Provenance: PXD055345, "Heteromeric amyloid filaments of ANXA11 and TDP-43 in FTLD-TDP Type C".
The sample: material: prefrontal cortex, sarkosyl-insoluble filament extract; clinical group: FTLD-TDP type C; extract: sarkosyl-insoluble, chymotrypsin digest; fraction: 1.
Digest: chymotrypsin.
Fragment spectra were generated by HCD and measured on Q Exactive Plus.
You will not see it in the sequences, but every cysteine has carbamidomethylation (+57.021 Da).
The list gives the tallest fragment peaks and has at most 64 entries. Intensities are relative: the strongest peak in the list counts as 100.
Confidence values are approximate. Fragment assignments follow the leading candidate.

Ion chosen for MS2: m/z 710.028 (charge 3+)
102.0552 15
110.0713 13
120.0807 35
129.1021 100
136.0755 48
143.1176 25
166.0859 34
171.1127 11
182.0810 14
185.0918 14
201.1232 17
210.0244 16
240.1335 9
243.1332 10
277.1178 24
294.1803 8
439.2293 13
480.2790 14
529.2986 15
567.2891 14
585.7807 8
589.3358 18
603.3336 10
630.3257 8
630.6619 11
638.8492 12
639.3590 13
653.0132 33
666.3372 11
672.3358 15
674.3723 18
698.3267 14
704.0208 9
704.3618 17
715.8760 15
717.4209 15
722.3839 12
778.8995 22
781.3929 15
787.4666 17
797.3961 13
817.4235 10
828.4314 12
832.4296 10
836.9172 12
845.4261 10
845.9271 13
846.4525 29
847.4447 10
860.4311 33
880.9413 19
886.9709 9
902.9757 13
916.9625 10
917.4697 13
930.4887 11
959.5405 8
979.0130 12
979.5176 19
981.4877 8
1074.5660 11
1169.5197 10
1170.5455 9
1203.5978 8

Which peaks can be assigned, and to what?
- 589.3358: y5+
- 717.4209: y6+
- 846.4525: y7+
- 959.5405: y8+
- 480.2790: y8++
- 1074.5660: y9+
- 1203.5978: y10+
- 666.3372: y11++
- 715.8760: y12++
- 781.3929: y13++
- 845.4261: y14++
- 880.9413: y15++
- 630.3257: y16+++
- 439.2293: b4+
- 567.2891: b5+
- 698.3267: b6+
- 797.3961: b7+
- 1169.5197: b10+
- 243.1332: y2-H2O+
- 836.9172: y14-NH3++
- 704.0208: parent-H2O+++
- 704.3618: parent-NH3+++
- 102.0552: imm E
- 630.6619: y16+++ iso1
- 845.9271: y14++ iso1

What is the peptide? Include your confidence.
* [Gln->pyro-Glu]-QQKAQMVQEDLEKTRAEL (99%)